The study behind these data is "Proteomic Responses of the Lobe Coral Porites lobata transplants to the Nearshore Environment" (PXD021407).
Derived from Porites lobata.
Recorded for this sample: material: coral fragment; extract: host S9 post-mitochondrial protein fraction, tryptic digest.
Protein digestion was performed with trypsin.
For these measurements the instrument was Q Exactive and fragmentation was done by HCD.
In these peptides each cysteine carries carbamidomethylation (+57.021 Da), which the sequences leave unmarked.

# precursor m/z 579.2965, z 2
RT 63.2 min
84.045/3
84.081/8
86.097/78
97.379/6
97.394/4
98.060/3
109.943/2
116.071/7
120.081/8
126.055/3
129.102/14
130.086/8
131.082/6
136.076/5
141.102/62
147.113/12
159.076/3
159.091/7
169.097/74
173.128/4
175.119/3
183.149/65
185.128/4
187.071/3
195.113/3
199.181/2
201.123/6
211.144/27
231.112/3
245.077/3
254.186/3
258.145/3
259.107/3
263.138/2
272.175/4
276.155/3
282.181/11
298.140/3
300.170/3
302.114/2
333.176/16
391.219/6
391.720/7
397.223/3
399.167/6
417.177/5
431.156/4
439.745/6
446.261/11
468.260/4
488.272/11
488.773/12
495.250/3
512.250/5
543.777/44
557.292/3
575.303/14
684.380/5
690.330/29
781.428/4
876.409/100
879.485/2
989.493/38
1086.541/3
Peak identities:
  84.05 immonium E-H2O
  84.08 immonium K-NH3
  86.10 immonium L/I
  129.10 y1-H2O
  130.09 y1-NH3
  141.10 a2
  147.11 y1
  159.08 internal GE-CO
  159.09 immonium W
  169.10 b2
  183.15 internal PI-CO
  187.07 internal GE
  211.14 internal PI
  245.08 internal DE
  254.19 a3
  258.15 y2-H2O
  272.18 internal IW-CO
  276.16 y2
  282.18 b3
  300.17 internal IW
  302.11 internal WD
  333.18 y3
  397.22 internal PIW
  431.16 internal WDE
  446.26 y4
  468.26 b4
  495.25 y8++
  512.25 internal PIWD
  543.78 y9++
  557.29 y5-H2O
  575.30 y5
  690.33 y6
  876.41 y7
  989.49 y8
  1086.54 y9
Best candidate: APIWDELGEK
Estimated confidence: secure
Other candidates: none close
Precursor error: +1.7 ppm | Explained intensity: 83% | Bonds covered: 9 of 9 | From protein: Protein disulfide-isomerase (PLOB_00012322, A0ABN8QYD3) | Location: 406-415 | Organism: Porites lobata | Specificity: one end was not made by the enzyme | Order not shown by the fragments: none